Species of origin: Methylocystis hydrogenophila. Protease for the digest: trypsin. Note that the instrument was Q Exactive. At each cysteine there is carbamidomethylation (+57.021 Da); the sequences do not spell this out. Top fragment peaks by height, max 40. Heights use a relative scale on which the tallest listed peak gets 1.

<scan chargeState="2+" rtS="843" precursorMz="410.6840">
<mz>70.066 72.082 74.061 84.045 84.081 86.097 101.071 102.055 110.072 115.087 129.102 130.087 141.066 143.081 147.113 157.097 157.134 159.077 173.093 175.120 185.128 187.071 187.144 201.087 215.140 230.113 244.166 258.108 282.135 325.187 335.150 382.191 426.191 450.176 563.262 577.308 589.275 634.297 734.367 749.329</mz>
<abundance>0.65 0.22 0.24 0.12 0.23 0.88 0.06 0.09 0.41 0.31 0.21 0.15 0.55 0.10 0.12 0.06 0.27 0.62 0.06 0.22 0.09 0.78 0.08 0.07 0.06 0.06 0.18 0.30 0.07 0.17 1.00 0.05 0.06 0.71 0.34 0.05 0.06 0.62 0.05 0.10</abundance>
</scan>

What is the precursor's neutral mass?
819.353 Da, i.e. (m/z − 1.00728) × 2.

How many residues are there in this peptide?
7 residues long.

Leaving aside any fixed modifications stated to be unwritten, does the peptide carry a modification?
None.

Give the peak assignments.
86.097 -> immonium L/I, 157.134 -> internal-AI-CO, 159.077 -> a2, 175.120 -> y1, 185.128 -> internal-AI, 187.071 -> b2, 230.113 -> a3, 258.108 -> b3, 282.135 -> y4++, 335.150 -> y2, 450.176 -> y3, 563.262 -> y4, 634.297 -> y5, 749.329 -> y6

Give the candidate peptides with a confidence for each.
1. ADAIDCR - 99%

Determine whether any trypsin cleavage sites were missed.
No missed cleavages.

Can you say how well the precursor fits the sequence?
The calculated m/z comes out at 410.6845, for an error of -1.3 ppm.

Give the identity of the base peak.
m/z 335.150 represents y2, namely the last 2 residues (CR), charge 1+.